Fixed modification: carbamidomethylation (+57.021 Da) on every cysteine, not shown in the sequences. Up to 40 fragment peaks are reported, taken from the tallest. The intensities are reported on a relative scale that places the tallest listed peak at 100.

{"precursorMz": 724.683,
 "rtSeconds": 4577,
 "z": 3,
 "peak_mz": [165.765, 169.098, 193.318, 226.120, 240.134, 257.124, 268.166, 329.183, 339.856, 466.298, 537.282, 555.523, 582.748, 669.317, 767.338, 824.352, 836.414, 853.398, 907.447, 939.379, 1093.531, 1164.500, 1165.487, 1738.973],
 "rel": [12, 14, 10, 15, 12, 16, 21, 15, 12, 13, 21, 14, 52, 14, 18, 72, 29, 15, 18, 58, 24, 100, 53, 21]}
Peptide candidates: {"VTGAPVPAVSEPQDGDDFQSR": "90%"}
Modified residues: none
Theoretical neutral mass: 2171.0131 Da
Explained intensity: 61%
Backbone bonds with an ion: 6 of 20
From protein: Small ribosomal subunit protein uS2m (Mrps2, Q924T2)
Organism: Mus musculus
Order not fixed by the main ion series: V1-A4, P5-E11, P12-Q13, F18-R21
Annotation: y10 = 1164.500 | y7 = 824.352 | y8 = 939.379 | y10^2 = 582.748 | APV internal = 268.166 | y4 = 537.282 | y6 = 767.338 | PQ internal = 226.120 | b4 = 329.183 | AP internal = 169.098 | b3-H2O = 240.134

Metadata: Species of origin: Mus musculus. Lysis in 100 mM sodium carbonate; 20,000 g pellet as membrane fraction solubilised in RIPA; FASP digestion with trypsin/LysC; nano-LC C18 EASY-Spray column on Q Exactive, label-free (LFQ). Conditions of this sample: strain: RENCA; tumor type: renal cancer; extract: membrane-enriched fraction. The peptides result from digestion with trypsin. Acquisition details: instrument Q Exactive, fragmentation HCD.